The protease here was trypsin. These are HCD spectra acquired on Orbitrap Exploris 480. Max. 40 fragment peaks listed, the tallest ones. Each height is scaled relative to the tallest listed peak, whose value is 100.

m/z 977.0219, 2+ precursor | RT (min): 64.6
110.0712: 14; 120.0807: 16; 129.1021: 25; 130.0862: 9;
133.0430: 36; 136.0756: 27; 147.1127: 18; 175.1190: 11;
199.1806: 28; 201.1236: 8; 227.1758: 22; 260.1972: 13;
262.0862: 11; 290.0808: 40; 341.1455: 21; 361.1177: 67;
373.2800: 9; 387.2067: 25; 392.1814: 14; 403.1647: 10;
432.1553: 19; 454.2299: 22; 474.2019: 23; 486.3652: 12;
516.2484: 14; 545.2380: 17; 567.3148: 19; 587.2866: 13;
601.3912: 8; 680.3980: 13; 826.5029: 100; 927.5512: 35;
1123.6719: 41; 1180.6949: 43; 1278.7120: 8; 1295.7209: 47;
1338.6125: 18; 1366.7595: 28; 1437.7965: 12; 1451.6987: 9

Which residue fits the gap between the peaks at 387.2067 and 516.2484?
For a gap of 129.0417, the match is glutamate (E), with residue mass 129.0426.

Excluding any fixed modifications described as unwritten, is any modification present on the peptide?
Yes, it bears carbamidomethylation on C3 and deamidation on N7.

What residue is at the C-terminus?
Lysine, K.

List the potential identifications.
{"LIC[Carbamidomethyl]EAAN[Deamidated]GPVTPGADIILK": 0.99}

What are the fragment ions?
y1-H2O+ at 129.1021, y1-NH3+ at 130.0862, immonium C(cam) at 133.0430, y1+ at 147.1127, a2+ at 199.1806, VT internal at 201.1236, b2+ at 227.1758, y2+ at 260.1972, C[Carbamidomethyl]E-CO internal at 262.0862, C[Carbamidomethyl]E internal at 290.0808, AN[Deamidated]GP internal at 341.1455, C[Carbamidomethyl]EA internal at 361.1177, y3+ at 373.2800, b3+ at 387.2067, IC[Carbamidomethyl]E internal at 403.1647, C[Carbamidomethyl]EAA internal at 432.1553, PGADI internal at 454.2299, IC[Carbamidomethyl]EA internal at 474.2019, y4+ at 486.3652, b4+ at 516.2484, PGADII internal at 567.3148, b5+ at 587.2866, y5+ at 601.3912, y8+ at 826.5029, y9+ at 927.5512, y11+ at 1123.6719, y12+ at 1180.6949, y13+ at 1295.7209, y14+ at 1366.7595, y15+ at 1437.7965